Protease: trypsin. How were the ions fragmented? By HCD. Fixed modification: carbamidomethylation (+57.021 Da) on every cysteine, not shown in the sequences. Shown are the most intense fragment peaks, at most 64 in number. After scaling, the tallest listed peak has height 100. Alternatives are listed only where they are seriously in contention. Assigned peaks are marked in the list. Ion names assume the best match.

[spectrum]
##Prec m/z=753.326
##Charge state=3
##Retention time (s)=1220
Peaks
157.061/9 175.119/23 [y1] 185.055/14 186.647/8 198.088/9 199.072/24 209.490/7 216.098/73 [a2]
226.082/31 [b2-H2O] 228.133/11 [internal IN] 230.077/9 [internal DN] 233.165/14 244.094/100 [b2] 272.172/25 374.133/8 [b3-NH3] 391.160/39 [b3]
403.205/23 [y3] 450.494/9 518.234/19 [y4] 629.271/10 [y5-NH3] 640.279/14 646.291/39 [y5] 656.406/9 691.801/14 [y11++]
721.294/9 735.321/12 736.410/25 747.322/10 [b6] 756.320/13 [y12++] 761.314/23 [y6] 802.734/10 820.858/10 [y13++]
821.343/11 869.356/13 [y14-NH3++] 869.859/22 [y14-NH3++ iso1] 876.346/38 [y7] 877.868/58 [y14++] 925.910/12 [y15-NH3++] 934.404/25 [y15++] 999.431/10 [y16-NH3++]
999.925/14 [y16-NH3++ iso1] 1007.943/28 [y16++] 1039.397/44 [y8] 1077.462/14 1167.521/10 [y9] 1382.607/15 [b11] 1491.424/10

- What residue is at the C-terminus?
  R, that is, arginine.

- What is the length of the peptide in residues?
  18 residues long.

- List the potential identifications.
  NEFINEETNKYDDQDNNR 0.99

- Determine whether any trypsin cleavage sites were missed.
  1, after K10.